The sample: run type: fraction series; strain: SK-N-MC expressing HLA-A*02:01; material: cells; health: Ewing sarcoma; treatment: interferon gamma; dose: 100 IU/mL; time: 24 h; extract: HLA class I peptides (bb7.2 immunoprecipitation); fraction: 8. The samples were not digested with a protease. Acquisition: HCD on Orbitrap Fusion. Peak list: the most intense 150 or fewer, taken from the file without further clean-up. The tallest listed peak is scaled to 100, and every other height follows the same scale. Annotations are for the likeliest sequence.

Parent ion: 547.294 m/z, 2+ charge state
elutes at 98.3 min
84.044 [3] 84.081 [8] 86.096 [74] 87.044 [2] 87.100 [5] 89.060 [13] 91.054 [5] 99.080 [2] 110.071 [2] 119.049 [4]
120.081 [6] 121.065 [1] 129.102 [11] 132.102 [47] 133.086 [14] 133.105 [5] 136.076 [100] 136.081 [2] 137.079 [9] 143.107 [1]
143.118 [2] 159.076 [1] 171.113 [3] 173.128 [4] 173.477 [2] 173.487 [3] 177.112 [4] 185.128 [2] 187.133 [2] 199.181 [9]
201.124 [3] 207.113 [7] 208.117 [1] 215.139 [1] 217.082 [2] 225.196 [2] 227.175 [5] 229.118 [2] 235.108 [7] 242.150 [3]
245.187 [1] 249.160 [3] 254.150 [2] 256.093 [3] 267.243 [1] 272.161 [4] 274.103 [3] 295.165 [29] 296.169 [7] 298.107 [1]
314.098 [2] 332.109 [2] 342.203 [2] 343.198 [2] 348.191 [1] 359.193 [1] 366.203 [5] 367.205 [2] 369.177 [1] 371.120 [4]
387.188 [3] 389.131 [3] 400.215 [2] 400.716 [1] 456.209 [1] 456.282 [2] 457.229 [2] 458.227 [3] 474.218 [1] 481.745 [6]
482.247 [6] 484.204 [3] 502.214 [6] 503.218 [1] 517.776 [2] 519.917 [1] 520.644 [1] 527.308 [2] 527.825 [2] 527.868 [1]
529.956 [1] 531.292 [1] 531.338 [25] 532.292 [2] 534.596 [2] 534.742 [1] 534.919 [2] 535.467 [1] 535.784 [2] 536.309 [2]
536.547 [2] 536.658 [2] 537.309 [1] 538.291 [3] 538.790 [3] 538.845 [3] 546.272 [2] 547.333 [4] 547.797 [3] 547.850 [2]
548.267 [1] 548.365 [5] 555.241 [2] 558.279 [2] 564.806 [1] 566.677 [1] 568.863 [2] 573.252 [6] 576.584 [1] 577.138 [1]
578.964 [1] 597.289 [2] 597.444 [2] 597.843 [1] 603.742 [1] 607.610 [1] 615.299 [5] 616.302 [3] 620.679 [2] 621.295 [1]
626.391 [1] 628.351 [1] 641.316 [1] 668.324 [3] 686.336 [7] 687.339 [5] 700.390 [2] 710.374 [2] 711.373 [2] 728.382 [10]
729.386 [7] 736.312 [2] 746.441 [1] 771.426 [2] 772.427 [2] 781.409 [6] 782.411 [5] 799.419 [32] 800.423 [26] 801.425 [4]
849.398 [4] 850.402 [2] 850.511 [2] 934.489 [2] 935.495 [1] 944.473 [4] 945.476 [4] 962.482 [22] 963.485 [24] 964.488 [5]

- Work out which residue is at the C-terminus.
  Leucine or isoleucine [L/I].

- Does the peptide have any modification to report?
  No.

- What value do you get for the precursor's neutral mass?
  Multiplying (m/z − 1.00728) by 2 gives a neutral mass of 1092.573 Da.

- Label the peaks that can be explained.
  y1	132.102
y2	295.165
y3	366.203
y5	536.309
b2	227.175
b3	342.203
b4	457.229
b5	558.279
b6	615.299
b7	728.382
b8	799.419
b9	962.482
y3-18	348.191
y8-18	849.398
b6-18	597.289
b7-18	710.374
b8-18	781.409
b9-18	944.473
a2	199.181
a7	700.390
a8	771.426
a9	934.489
parent-18(2+)	538.291
internal GL-28	143.118
internal TG	159.076
internal GL	171.113
internal LA	185.128
internal LD-28	201.124
internal AY-28	207.113
internal DT	217.082
internal LD	229.118
internal AY	235.108
internal GLA	242.150
internal TGL-18	254.150
internal DTG-18	256.093
internal TGL	272.161
internal DTG	274.103
internal DDT-18	314.098
internal DDT	332.109
internal TGLA	343.198
internal DTGL	387.188
internal DDTG	389.131
imm(L/I)	86.096
imm(Y)	136.076
imm(L/I)+i	87.100
y1+i	133.105
imm(Y)+i	137.079
internal AY-28+i	208.117
y2+i	296.169
y3+i	367.205
y5+i	537.309
parent-18(2+)+i	538.790
b6+i	616.302
b7-18+i	711.373
b7+i	729.386
b8-18+i	782.411
b8+i	800.423
b8+2i	801.425
y8-18+i	850.402
a9+i	935.495
b9-18+i	945.476
b9+i	963.485
b9+2i	964.488

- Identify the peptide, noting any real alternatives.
  LLDDTGLAYI
Confidence in the match: 99%
Not ruled out: n/a

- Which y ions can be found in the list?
  y1, y2, y3 and y5.

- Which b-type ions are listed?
  b2, b3, b4, b5, b6, b7, b8 and b9.